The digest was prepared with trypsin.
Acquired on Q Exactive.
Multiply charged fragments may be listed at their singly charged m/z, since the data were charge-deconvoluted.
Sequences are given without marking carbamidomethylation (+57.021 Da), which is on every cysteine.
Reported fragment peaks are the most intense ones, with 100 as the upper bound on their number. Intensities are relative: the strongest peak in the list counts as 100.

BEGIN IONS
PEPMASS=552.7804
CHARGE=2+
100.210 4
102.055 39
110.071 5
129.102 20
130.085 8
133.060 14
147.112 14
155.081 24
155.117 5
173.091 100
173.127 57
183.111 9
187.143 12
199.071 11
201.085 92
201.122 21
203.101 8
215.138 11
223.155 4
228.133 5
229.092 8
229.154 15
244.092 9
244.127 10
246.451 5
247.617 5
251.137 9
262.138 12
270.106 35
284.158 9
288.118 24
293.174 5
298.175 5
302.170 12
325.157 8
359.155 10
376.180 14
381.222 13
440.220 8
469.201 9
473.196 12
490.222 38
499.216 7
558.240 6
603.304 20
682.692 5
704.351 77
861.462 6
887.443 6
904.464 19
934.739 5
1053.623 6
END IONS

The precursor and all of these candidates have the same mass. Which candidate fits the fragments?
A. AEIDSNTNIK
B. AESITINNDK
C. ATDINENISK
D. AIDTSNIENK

The answer is B. Compare the matched b and y ions: 3 for A, 9 for B, 4 for C and 2 for D.

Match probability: 99%
Identified fragments: 173.091 a(2) | 201.085 b(2) | 704.351 y(6) | 173.127 int. SI-CO | 102.055 imm(E) | 490.222 y(4) | 270.106 b(3)-H2O | 288.118 b(3) | 201.122 int. SI | 129.102 y(1)-H2O | 603.304 y(5) | 904.464 y(8) | 147.112 y(1) | 376.180 y(3) | 187.143 int. IT-CO | 473.196 y(4)-NH3 | 302.170 int. SIT | 262.138 y(2) | 215.138 int. IT | 359.155 y(3)-NH3 | 244.127 y(2)-H2O | 183.111 int. SI-H2O | 284.158 int. SIT-H2O | 130.085 y(1)-NH3 | 229.092 int. NN | 887.443 y(8)-NH3 | 228.133 int. IN